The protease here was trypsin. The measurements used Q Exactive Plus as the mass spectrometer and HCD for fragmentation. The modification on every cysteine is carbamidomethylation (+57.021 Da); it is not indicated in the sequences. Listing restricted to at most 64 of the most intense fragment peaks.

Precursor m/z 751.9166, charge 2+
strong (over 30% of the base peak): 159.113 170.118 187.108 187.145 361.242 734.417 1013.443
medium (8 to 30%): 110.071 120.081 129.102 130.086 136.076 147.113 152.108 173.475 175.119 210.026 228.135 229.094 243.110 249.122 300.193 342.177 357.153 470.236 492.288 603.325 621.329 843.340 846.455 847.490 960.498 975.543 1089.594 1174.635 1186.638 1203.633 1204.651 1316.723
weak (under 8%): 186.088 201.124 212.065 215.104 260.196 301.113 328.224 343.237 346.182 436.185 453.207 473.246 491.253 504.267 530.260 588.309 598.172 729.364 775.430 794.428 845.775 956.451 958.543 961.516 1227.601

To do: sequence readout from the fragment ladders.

Neutral mass 1501.819 Da (precursor m/z 751.9166, 2+).

y series, C-terminal residue first, counted from water plus a proton (19.018):
y1 147.113: +128.095 = K
y? 361.242: +214.129 = tentatively L/I + T, order unknown
y? 492.288: +131.046 = M
y? 621.329: +129.041 = E
y? 734.417: +113.088 = L/I
y? 847.490: +113.073 = L/I
y? 975.543: +128.053 = Q
y? 1089.594: +114.051 = N
y? 1203.633: +114.039 = N
y? 1316.723: +113.090 = L/I
MH+ exceeds the last y ion by 186.10, corresponding to tentatively S + V, order unknown

The b ladder begins at 1.007 (a proton) and is read from the N-terminus:
b2 187.108: +186.101 = tentatively S + V, order unknown
b3 300.193: +113.085 = L/I

Reading, N- to C-terminus: (186.101 Da)LNNQLLEM(214.129 Da)K (unresolved stretches are given as masses). Each L may be isoleucine.

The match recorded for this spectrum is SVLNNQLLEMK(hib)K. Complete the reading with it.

186.101 = SV (calculated 186.100)
214.129 = K(hib) (calculated 214.132)
Its calculated mass is 1501.817 Da, and the precursor gives 1501.819.

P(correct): 0.90
Marked peaks:
159.113,a2
187.108,b2
361.242,y2
734.417,y5
492.288,y3
147.113,y1
621.329,y4
129.102,y1-18
130.086,y1-17
847.490,y6
603.325,y4-18
1203.633,y9
1089.594,y8
357.153,internal-NNQ
470.236,internal-LNNQ
975.543,y7
342.177,internal-LNN
1316.723,y10
300.193,b3
343.237,y2-18
958.543,y7-17
588.309,internal-LEMK(hib)